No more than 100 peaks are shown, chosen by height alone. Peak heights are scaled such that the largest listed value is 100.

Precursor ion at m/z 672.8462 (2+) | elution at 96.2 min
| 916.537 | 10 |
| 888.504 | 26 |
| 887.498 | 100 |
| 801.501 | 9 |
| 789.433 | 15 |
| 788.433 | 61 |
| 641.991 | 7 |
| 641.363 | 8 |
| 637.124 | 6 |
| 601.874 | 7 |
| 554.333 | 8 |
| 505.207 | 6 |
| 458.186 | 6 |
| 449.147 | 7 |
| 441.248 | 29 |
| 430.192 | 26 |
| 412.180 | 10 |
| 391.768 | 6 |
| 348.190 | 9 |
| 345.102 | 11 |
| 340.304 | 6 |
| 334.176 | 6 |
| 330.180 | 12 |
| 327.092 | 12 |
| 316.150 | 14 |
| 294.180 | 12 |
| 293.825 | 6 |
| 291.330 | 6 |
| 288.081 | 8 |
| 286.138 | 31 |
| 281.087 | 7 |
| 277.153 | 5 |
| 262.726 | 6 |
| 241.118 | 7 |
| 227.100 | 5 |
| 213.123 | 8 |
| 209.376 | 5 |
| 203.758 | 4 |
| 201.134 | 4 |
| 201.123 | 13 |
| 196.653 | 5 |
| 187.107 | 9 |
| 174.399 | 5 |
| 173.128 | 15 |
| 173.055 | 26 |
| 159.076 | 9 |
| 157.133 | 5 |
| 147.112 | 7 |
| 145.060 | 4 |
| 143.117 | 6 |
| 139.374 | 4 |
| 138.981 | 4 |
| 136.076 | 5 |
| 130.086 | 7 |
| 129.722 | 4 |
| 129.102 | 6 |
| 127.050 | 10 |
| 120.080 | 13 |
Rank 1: GDDGLVFSLFFK (near certain)
Modified residues: none
Monoisotopic mass: 1343.6762 Da
Organism: Candidatus Thiodictyon
Neutral mass: 1343.678 Da
Order taken from the database: G1-D2
Assignments: [(120.08, "imm(F)"), (129.10, "y1-H2O"), (130.09, "y1-NH3"), (145.06, "a2"), (147.11, "y1"), (173.06, "b2"), (173.13, "internal-SL-CO"), (201.12, "internal-SL"), (277.15, "y2-NH3"), (286.14, "internal-DGL"), (288.08, "b3"), (294.18, "y2"), (327.09, "b4-H2O"), (330.18, "internal-FSL-H2O"), (334.18, "internal-VFS"), (345.10, "b4"), (348.19, "internal-FSL"), (430.19, "a5"), (441.25, "y3"), (458.19, "b5"), (554.33, "y4"), (641.36, "y5"), (788.43, "y6"), (789.43, "y6 13C"), (887.50, "y7"), (888.50, "y7 13C")]

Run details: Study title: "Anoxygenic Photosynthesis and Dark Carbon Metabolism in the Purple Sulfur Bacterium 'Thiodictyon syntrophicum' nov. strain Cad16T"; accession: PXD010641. Sample species: Candidatus Thiodictyon syntrophicum str. Cad16. Conditions of this sample: strain: Cad16T; genome: GCA_002813775.1; material: cells from in situ dialysis bag culture; medium: autotrophic Pfennig's medium II; setting: Lake Cadagno chemocline, in situ. Peptides were produced with trypsin as the protease. The instrument in this experiment was Q Exactive; ions were fragmented by HCD.